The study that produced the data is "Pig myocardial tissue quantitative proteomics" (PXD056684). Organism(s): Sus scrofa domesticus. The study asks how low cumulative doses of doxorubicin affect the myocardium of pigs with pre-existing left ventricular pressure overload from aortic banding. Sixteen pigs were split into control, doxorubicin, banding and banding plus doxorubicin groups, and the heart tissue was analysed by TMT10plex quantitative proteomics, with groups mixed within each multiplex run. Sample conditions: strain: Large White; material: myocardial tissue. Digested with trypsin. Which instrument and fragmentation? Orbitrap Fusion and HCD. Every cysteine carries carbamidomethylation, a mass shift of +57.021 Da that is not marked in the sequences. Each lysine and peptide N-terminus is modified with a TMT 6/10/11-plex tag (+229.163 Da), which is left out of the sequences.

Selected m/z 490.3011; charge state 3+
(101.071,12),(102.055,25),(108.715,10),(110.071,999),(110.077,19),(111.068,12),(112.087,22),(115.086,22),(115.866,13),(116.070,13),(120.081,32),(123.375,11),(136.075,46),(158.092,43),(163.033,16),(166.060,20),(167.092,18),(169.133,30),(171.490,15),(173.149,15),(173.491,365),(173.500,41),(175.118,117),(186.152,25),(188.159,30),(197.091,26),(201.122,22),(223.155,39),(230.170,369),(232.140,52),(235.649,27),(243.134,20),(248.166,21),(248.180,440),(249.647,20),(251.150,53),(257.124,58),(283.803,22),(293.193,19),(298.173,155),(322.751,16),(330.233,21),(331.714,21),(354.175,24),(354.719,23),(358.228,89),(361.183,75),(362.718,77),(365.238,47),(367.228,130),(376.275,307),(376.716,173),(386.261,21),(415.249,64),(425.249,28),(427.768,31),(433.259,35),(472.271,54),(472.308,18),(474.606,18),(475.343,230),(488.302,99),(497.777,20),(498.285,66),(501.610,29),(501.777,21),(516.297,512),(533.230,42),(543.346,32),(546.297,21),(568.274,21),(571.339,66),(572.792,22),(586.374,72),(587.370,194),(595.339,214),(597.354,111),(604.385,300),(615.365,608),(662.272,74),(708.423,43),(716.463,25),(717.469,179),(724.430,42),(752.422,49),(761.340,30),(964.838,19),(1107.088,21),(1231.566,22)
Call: QGTVHLEVK
Confidence: 99%
PTMs: only the fixed ones | Backbone bonds with an ion: 8 of 8 | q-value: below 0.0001 | Observed mass: 1467.881 Da
Ions assigned: 101.071 -> imm(Q), 102.055 -> imm(E), 110.071 -> imm(H), 201.122 -> internal TV, 223.155 -> internal HL-CO, 230.170 -> tag ion, 243.134 -> internal LE, 251.150 -> internal HL, 330.233 -> a1, 358.228 -> b1, 376.275 -> y1, 376.716 -> b5²⁺, 415.249 -> b2, 427.768 -> y5²⁺, 433.259 -> b6²⁺, 475.343 -> y2, 488.302 -> a3, 497.777 -> b7²⁺, 498.285 -> b3-H2O, 516.297 -> b3, 586.374 -> y3-H2O, 587.370 -> a4, 597.354 -> b4-H2O, 604.385 -> y3, 615.365 -> b4, 717.469 -> y4, 724.430 -> a5, 752.422 -> b5
Another precursor seems to contribute: HIDLVEGDEGR, charge 3, m/z 490.26; its peaks: 175.118 -> y1, 232.140 -> y2, 361.183 -> y3, 533.230 -> y5, 595.339 -> b3, 662.272 -> y6, 708.423 -> b4, 761.340 -> y7